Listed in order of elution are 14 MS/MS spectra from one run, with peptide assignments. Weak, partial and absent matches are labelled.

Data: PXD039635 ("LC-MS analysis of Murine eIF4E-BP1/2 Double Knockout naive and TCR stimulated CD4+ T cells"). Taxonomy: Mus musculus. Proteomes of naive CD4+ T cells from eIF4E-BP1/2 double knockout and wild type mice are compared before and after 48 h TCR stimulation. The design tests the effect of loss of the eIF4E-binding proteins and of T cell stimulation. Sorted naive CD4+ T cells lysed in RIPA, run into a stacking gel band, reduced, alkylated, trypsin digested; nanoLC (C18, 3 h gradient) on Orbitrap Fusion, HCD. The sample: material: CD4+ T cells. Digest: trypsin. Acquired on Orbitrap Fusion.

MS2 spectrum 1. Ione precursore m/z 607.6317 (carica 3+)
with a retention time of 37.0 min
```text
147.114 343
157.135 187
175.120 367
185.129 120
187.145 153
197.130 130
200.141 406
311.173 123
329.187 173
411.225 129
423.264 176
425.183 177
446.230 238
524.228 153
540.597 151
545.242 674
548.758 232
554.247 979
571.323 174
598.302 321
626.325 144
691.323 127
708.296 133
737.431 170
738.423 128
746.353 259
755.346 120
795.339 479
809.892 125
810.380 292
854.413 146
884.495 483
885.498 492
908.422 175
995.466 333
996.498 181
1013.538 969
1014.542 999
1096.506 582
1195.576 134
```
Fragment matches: 175.120 [y1 +R]; 708.296 [y5]; 795.339 [y6 +S]; 908.422 [y7 +L]; 995.466 [y8 +S]; 1096.506 [y9 +T]; 548.758 [y9²⁺]; 1195.576 [y10 +V]; 598.302 [y10²⁺]; 854.413 [y15²⁺]; 185.129 [b2 +LA]; 626.325 [b6]; 746.353 [y13-NH3²⁺]; 809.892 [y14-H2O²⁺]; 810.380 [y14-NH3²⁺]; 157.135 [a2]
Rank 1: LAQQNAVTSLSEDC[Carboxymethyl]KR
Match probability: 99%
Monoisotopic mass: 1819.8734 Da
Bonds covered: 9 of 15
Protein: Protein-tyrosine kinase 2-beta (Ptk2b, Q9QVP9)
Location: 959-974
Further peaks fit a co-eluting peptide: AKEFTNVYIK [z=2] - 147.114 [y1]; 200.141 [b2]; 329.187 [b3]; 423.264 [y3]; 737.431 [y6]; 884.495 [y7]; 1013.538 [y8]

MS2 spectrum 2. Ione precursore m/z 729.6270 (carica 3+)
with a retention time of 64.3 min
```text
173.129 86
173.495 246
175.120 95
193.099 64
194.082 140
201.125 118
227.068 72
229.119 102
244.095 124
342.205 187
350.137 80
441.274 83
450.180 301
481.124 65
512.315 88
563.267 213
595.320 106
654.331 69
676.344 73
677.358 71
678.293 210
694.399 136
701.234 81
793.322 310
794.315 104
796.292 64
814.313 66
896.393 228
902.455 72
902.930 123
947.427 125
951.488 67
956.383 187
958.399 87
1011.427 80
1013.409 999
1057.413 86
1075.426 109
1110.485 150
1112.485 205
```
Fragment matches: 175.120 [y1 +R]; 450.180 [y4 +GGC[Carboxymethyl]]; 563.267 [y5 +I]; 678.293 [y6 +D]; 793.322 [y7 +D]; 956.383 [y8 +Y]; 1013.409 [y9 +G]; 1112.485 [y10 +V]; 1075.426 [b9]; 227.068 [b2-H2O]; 701.234 [b6-H2O]; 814.313 [b7-H2O]; 1057.413 [b9-H2O]; 173.129 [internal-SL-CO]; 201.125 [internal-SL]; 229.119 [internal-EV]; 244.095 [internal-NE]
Rank 1: EDEEESLNEVGYDDIGGC[Carboxymethyl]R
Match probability: 90%
Monoisotopic mass: 2185.8594 Da
Bonds covered: 8 of 18
Protein: Transitional endoplasmic reticulum ATPase (Vcp, Q01853)
Location: 192-210

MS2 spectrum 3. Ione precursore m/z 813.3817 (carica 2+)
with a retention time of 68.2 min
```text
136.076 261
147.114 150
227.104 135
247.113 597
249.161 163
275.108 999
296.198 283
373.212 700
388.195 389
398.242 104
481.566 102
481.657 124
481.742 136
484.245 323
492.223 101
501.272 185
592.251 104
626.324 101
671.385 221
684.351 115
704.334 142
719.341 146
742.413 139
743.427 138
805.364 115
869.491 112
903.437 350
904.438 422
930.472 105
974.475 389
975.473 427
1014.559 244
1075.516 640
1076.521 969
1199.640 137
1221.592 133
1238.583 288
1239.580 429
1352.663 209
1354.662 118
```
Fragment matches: 147.114 [y1 +K]; 373.212 [y3 +PE]; 501.272 [y4 +Q]; 671.385 [y6 +GI]; 742.413 [y7 +A]; 903.437 [y8 +C[Carboxymethyl]]; 974.475 [y9 +A]; 1075.516 [y10 +T]; 1238.583 [y11 +Y]; 275.108 [b2 +LC[Carboxymethyl]]; 388.195 [b3 +L]; 484.245 [y4-NH3]; 247.113 [a2]; 227.104 [internal-PE]; 136.076 [Imm-Y]; 975.473 [y9+i]; 1239.580 [y11+i]
Rank 1: LC[Carboxymethyl]LYTAC[Carboxymethyl]AGIQPEK
Match probability: 99%
Monoisotopic mass: 1624.7477 Da
Bonds covered: 10 of 13
Protein: NAD-dependent malic enzyme, mitochondrial (Me2, Q99KE1)
Location: 184-197

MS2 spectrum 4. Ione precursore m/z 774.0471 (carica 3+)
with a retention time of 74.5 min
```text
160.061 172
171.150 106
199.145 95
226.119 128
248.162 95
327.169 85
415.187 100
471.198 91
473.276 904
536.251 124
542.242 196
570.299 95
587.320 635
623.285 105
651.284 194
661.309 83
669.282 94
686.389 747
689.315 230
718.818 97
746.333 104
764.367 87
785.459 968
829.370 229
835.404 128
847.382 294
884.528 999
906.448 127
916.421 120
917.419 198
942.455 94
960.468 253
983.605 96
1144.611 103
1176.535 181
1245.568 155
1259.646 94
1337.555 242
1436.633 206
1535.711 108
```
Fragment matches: 248.162 [y2 +TK]; 473.276 [y4 +PQ]; 587.320 [y5 +N]; 686.389 [y6 +V]; 785.459 [y7 +V]; 884.528 [y8 +V]; 983.605 [y9 +V]; 1144.611 [y10 +C[Carboxymethyl]]; 1259.646 [y11 +D]; 471.198 [b4]; 542.242 [b5 +A]; 689.315 [b6 +F]; 746.333 [b7 +G]; 847.382 [b8 +T]; 960.468 [b9 +L]; 1176.535 [b11 +TD]; 1337.555 [b12 +C[Carboxymethyl]]; 669.282 [b12²⁺]; 1436.633 [b13 +V]; 718.818 [b13²⁺]; 1535.711 [b14 +V]; 570.299 [y5-NH3]; 829.370 [b8-H2O]; 415.187 [b8-H2O²⁺]; 942.455 [b9-H2O]; 171.150 [internal-VV-CO]; 199.145 [internal-VV]; 226.119 [internal-PQ]; 327.169 [internal-PQT]
Rank 1: GHFEAFGTLTDC[Carboxymethyl]VVVVNPQTK
Match probability: 99%
Monoisotopic mass: 2319.1205 Da
Bonds covered: 15 of 20
Protein: Heterogeneous nuclear ribonucleoprotein A0 (Hnrnpa0, Q9CX86)
Location: 25-45

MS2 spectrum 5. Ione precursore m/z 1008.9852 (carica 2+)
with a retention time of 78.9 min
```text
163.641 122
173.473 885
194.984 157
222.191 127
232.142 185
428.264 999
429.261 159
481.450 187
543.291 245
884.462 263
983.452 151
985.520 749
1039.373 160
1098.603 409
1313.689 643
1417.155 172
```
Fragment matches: 232.142 [y2 +GR]; 428.264 [y4 +PV]; 543.291 [y5 +D]; 884.462 [y8 +NNI]; 985.520 [y9 +T]; 1098.603 [y10 +I]; 1313.689 [y12 +SQ]
Rank 1: AC[Carboxymethyl]ADATLSQITNNIDPVGR
Match probability: 90%
Monoisotopic mass: 2015.9582 Da
Bonds covered: 7 of 18
Protein: Guanine nucleotide-binding protein G(I)/G(S)/G(T) subunit beta-1 (Gnb1, P62874)
Location: 24-42

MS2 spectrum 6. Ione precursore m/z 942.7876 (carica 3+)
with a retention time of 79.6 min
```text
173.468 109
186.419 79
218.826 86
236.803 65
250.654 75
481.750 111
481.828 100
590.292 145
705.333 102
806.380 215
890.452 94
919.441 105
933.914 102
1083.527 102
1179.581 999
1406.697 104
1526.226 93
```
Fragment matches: 705.333 [y7]; 806.380 [y8 +T]; 919.441 [y9 +L]; 1179.581 [y11 +PY]; 590.292 [y11²⁺]; 1406.697 [y13 +NL]
Rank 1: AKC[Carboxymethyl]ELSSSVQTDINLPYLTMDASGPK
Match probability: 60%

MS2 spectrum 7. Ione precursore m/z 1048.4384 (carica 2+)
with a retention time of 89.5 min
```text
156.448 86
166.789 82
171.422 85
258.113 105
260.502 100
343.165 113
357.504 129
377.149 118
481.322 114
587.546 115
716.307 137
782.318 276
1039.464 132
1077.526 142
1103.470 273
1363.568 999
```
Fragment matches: 782.318 [y6]; 1363.568 [y11]; 377.149 [b3 +DFN]
Rank 1: DFNLDGAPYGYTPFC[Carboxymethyl]DSR
Match probability: 60%

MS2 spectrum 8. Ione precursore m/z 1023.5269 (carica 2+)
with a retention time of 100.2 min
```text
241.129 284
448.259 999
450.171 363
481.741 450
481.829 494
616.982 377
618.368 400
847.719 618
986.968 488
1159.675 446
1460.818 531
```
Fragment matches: 448.259 [y4]; 618.368 [y6 +GL]; 1159.675 [y11]; 1460.818 [y14 +TEA]
Rank 1: IPC[Carboxymethyl]DVTEAEVISLGLPFGK
Match probability: 60%

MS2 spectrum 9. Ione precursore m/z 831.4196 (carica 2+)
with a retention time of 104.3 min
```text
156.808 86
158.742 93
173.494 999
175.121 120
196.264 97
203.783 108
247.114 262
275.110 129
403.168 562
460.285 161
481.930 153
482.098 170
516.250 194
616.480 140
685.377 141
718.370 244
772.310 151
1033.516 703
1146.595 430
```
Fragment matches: 460.285 [y4]; 718.370 [y6 +EE]; 1033.516 [y9 +SDL]; 1146.595 [y10 +L]; 275.110 [b2 +C[Carboxymethyl]L]; 403.168 [b3 +Q]; 516.250 [b4 +L]; 685.377 [y12-H2O²⁺]; 247.114 [a2]
Rank 1: C[Carboxymethyl]LQLLSDLEELEAK
Match probability: 90%
Monoisotopic mass: 1660.8230 Da
Bonds covered: 6 of 13
Protein: Vacuolar ATPase assembly protein VMA22 (Vma22, Q8VE99)
Location: 14-27

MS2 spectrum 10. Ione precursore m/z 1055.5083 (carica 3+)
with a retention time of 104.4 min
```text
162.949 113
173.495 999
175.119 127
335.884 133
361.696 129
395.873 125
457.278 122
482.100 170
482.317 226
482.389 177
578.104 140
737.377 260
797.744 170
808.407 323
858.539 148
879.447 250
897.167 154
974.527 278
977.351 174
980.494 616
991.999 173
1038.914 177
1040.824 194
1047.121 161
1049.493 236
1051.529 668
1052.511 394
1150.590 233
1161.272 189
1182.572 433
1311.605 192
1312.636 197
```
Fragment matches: 737.377 [y7]; 808.407 [y8 +A]; 879.447 [y9 +A]; 980.494 [y10 +T]; 1182.572 [y12 +MA]; 1311.605 [y13 +E]; 1051.529 [b8]; 1150.590 [b9 +V]; 1049.493 [p-H2O³⁺]
Rank 1: DIKEKLC[Carboxymethyl]YVALDFEQEMATAASSSSLEK
Match probability: 90%
Monoisotopic mass: 3163.4941 Da
Bonds covered: 8 of 27

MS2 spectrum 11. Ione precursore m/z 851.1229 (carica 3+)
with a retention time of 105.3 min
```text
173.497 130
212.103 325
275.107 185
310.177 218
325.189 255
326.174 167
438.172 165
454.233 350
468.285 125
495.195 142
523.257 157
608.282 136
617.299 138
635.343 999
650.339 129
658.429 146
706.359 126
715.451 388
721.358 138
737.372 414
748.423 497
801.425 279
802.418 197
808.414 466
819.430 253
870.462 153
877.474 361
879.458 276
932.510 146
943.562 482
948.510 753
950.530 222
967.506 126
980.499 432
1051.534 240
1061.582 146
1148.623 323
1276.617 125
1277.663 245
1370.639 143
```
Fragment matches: 310.177 [y2 +YK]; 635.343 [y5 +PLD]; 748.423 [y6 +L]; 877.474 [y7 +E]; 948.510 [y8 +A]; 1061.582 [y9 +I]; 1148.623 [y10 +S]; 1277.663 [y11 +E]; 801.425 [y14²⁺ +PNI]; 950.530 [b9]; 819.430 [b8-H2O]; 932.510 [b9-H2O]; 212.103 [internal-PN]; 325.189 [internal-IPN]; 326.174 [internal-PLD]; 454.233 [internal-PNIE]
Rank 1: ISTYSTIAIPNIESIAELPLDYK
Match probability: 90%
Monoisotopic mass: 2550.3469 Da
Bonds covered: 9 of 22
Protein: 5'-nucleotidase domain-containing protein 1 (Nt5dc1, Q8C5P5)
Location: 409-431
Further peaks fit a co-eluting peptide: LC[Carboxymethyl]YVALDFEQEMATAASSSSLEK [z=3] - 275.107 [b2]; 438.172 [b3]; 650.339 [y6]; 721.358 [b6]; 737.372 [y7]; 980.499 [y10]; 1051.534 [y11]

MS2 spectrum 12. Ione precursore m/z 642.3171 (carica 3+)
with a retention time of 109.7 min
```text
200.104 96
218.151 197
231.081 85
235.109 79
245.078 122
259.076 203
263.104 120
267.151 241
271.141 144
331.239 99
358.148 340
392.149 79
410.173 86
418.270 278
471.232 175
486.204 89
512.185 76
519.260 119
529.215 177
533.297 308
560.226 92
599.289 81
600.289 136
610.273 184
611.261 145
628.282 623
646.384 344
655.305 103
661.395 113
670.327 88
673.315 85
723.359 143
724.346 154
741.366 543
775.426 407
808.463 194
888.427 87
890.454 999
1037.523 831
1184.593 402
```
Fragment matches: 218.151 [y2 +AK]; 331.239 [y3 +I]; 418.270 [y4 +S]; 533.297 [y5 +D]; 267.151 [y5²⁺]; 646.384 [y6 +L]; 775.426 [y7 +E]; 890.454 [y8 +D]; 1037.523 [y9 +F]; 519.260 [y9²⁺]; 1184.593 [y10 +F]; 200.104 [b2 +QA]; 271.141 [b3 +A]; 529.215 [b5 +PC[Carboxymethyl]]; 628.282 [b6 +V]; 741.366 [b7 +L]; 888.427 [b8 +F]; 512.185 [b5-NH3]; 610.273 [b6-H2O]; 611.261 [b6-NH3]; 723.359 [b7-H2O]; 724.346 [b7-NH3]; 600.289 [a6]; 231.081 [internal-PC[Carboxymethyl]-CO]; 235.109 [internal-FD-CO]; 245.078 [internal-DE]; 259.076 [internal-PC[Carboxymethyl]]; 263.104 [internal-FD]; 358.148 [internal-PC[Carboxymethyl]V]; 392.149 [internal-FDE]; 410.173 [internal-FFD]; 471.232 [internal-PC[Carboxymethyl]VL]
Rank 1: QAAPC[Carboxymethyl]VLFFDELDSIAK
Match probability: 99%
Monoisotopic mass: 1923.9288 Da
Bonds covered: 13 of 16
Protein: Transitional endoplasmic reticulum ATPase (Vcp, Q01853)
Location: 568-584

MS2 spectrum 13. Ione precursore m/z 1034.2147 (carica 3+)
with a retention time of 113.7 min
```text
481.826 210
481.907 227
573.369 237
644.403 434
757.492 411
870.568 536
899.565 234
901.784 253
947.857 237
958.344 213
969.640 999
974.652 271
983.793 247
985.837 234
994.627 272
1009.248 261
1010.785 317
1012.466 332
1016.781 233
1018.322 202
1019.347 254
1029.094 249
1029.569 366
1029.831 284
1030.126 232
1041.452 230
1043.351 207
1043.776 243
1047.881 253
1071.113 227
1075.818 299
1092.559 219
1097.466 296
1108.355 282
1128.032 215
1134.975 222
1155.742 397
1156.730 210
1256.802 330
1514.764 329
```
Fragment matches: 573.369 [y5]; 644.403 [y6 +A]; 757.492 [y7 +I]; 870.568 [y8 +I]; 969.640 [y9 +V]; 1155.742 [y11 +SV]; 1256.802 [y12 +T]; 1029.569 [y20²⁺]; 1514.764 [b13]
Rank 1: VLC[Carboxymethyl]ELADLQDKEVGDGTTSVVIIAAELLK
Match probability: 90%
Monoisotopic mass: 3099.6261 Da
Bonds covered: 9 of 28
Protein: T-complex protein 1 subunit alpha (Tcp1, P11983)
Location: 74-102

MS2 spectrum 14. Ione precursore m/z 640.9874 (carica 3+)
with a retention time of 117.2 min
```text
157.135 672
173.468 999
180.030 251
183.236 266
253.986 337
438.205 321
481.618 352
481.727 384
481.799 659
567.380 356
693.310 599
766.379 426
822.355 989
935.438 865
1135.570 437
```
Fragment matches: 693.310 [y6]; 822.355 [y7 +E]; 935.438 [y8 +I]; 1135.570 [y10 +SI]; 157.135 [a2]
Rank 1: AIVDC[Carboxymethyl]IISIIEENSESK
Match probability: 90%
Monoisotopic mass: 1919.9398 Da
Bonds covered: 4 of 16
Protein: Coatomer subunit gamma-1 (Copg1, Q9QZE5)
Location: 416-432